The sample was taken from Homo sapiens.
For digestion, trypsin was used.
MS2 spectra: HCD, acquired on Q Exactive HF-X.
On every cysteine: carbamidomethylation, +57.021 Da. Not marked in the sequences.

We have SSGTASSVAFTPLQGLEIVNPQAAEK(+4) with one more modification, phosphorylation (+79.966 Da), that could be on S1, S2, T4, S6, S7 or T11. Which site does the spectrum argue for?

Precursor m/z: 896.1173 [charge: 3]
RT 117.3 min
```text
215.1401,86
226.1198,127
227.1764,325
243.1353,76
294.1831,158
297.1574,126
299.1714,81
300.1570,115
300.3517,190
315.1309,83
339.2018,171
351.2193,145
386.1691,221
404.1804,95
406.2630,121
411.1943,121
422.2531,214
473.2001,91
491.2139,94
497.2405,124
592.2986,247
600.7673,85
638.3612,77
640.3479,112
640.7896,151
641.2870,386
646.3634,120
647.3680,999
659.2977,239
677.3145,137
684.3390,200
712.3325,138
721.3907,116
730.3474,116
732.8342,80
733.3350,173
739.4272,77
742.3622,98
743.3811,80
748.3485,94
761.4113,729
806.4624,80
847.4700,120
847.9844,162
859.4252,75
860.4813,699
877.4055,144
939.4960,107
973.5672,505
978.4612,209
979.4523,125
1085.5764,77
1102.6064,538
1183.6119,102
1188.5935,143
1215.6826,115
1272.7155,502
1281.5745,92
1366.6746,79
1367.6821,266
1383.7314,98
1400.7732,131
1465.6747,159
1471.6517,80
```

The ions b8 at 677.3145 and b9 at 748.3485 fit T11 and not S7. It is T11, and not S6, that fits b6 at 491.2139, b8 at 677.3145 and b9 at 748.3485. The fragment evidence, b5 at 404.1804, b6 at 491.2139 and b8 at 677.3145, agrees with T11 but not with T4. T11 carries the modification: SSGTASSVAFT(ph)PLQGLEIVNPQAAEK(+4).

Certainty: firm, 99%
Ion assignments:
| m/z | ion |
|---|---|
| 215.1401 | int. LE-CO |
| 226.1198 | int. PQ |
| 243.1353 | int. LE |
| 297.1574 | int. PQA |
| 299.1714 | int. LQG |
| 300.1570 | int. GLE |
| 315.1309 | b4-H2O |
| 339.2018 | int. PLQ |
| 351.2193 | y3 |
| 386.1691 | b5-H2O |
| 404.1804 | b5 |
| 422.2531 | y4 |
| 473.2001 | b6-H2O |
| 491.2139 | b6 |
| 497.2405 | int. PQAAE |
| 647.3680 | y6 |
| 659.2977 | b8-H2O |
| 677.3145 | b8 |
| 748.3485 | b9 |
| 761.4113 | y7 |
| 847.4700 | y16-H3PO4²⁺ |
| 860.4813 | y8 |
| 877.4055 | b10-H2O |
| 973.5672 | y9 |
| 978.4612 | b11-H3PO4 |
| 1085.5764 | y10-NH3 |
| 1102.6064 | y10 |
| 1188.5935 | b13-H3PO4 |
| 1215.6826 | y11 |
| 1272.7155 | y12 |
| 1400.7732 | y13 |
| 1471.6517 | b15 |